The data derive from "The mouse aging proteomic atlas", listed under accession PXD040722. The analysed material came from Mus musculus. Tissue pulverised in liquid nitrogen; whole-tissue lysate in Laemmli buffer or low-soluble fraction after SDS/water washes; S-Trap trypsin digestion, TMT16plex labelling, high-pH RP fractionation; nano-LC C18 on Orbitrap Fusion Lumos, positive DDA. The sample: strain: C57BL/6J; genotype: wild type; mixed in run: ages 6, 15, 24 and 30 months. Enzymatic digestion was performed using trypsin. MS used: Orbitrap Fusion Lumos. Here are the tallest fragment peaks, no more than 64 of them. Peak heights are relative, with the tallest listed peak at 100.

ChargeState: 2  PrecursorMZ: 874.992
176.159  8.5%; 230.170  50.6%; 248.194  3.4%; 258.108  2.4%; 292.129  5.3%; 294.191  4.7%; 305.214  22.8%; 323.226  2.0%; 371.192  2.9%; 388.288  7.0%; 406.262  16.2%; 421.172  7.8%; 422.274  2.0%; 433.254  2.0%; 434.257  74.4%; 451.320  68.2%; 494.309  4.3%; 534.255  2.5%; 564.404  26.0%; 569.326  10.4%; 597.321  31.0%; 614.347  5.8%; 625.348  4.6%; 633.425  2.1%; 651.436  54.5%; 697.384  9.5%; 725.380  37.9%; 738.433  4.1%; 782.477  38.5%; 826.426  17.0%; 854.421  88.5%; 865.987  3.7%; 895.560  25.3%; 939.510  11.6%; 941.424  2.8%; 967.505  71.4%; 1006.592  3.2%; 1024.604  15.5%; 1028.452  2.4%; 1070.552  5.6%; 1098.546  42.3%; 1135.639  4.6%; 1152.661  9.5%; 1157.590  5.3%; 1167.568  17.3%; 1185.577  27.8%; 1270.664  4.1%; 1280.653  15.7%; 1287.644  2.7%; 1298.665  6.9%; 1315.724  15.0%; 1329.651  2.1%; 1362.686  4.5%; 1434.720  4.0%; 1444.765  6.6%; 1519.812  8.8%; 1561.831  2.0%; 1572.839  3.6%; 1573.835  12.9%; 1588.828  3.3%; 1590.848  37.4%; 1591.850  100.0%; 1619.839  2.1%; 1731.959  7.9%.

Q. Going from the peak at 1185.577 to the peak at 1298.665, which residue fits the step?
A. The residue mass of leucine or isoleucine (L/I) is 113.084, which matches the gap of 113.088.

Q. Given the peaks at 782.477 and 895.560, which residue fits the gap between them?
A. Delta = 113.083; match: leucine or isoleucine (L/I) (residue mass 113.084).

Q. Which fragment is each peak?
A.
mz,ion
451.320,y1
564.404,y2
651.436,y3
782.477,y4
895.560,y5
1024.604,y6
1152.661,y7
1315.724,y8
434.257,b1
597.321,b2
725.380,b3
854.421,b4
967.505,b5
1098.546,b6
1185.577,b7
1298.665,b8
633.425,y3-18
1006.592,y6-18
1135.639,y7-17
1167.568,b7-18
1280.653,b8-18
406.262,a1
569.326,a2
697.384,a3
826.426,a4
939.510,a5
1070.552,a6
1157.590,a7
1270.664,a8
865.987,prec-18^2
258.108,int(QE)
292.129,int(YQ)
371.192,int(QEL)
421.172,int(YQE)
534.255,int(YQEL)
305.214,tag ion

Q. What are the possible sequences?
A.
* [TMTpro]-EYQELMSLK[TMTpro] - confident

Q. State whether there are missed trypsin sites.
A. Missed cleavages: none.

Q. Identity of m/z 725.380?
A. The peak at m/z 725.380 is the ion b3, which here means the first 3 residues (EYQ), charge 1+.

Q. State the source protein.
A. Keratin, type II cytoskeletal 71 (Krt71, Q9R0H5), residues 415 to 423.